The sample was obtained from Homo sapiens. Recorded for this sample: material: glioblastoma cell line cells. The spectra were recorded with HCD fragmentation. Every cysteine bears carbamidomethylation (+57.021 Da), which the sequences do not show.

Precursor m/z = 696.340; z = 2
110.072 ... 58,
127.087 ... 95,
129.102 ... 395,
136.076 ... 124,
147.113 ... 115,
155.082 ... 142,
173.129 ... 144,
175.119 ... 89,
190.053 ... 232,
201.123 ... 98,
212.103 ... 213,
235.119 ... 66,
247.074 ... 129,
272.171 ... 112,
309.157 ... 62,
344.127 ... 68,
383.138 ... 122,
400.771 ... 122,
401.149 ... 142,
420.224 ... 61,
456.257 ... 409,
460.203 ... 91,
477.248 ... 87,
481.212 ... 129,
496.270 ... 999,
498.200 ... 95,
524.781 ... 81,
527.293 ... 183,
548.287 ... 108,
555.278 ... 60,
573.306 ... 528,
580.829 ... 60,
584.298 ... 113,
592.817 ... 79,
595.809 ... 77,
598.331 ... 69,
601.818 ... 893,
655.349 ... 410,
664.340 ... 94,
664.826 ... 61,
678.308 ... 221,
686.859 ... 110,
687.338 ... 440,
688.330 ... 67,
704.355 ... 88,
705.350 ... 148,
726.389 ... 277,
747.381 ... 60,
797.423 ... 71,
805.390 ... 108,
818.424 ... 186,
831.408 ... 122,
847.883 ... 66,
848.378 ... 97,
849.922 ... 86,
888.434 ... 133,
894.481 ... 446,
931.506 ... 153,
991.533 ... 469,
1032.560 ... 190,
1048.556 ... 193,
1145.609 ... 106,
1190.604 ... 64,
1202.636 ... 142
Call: (ac)-M(ox)GPGPPAAGAAPSPR 99%
Modified residues: acetylation on the N-terminus and oxidation on M1; Calculated mass: 1390.6663 Da; Intensity explained: 66%; Bonds covered: 13 of 14; Protein match: Major facilitator superfamily domain-containing protein 12 (MFSD12, Q6NUT3); Protein positions: 1-15; Taxon: Homo sapiens; Residues whose order the peaks leave open: P12-S13
Identified fragments: 127.087 = int. GP-CO, 155.082 = int. GP, 175.119 = y1, 190.053 = b1, 212.103 = int. GPG, 247.074 = b2, 272.171 = y2, 309.157 = int. GPGP, 344.127 = b3, 383.138 = b4-H2O, 401.149 = b4, 420.224 = int. PGPPA, 456.257 = y4, 496.270 = y11(2+), 498.200 = b5, 524.781 = y12(2+), 527.293 = y5, 573.306 = y13(2+), 592.817 = y14-H2O(2+), 598.331 = y6, 601.818 = y14(2+), 655.349 = y7, 664.340 = parent-CH4SO(2+), 687.338 = parent-H2O(2+), 726.389 = y8, 797.423 = y9, 894.481 = y10, 991.533 = y11, 1048.556 = y12, 1145.609 = y13, 1202.636 = y14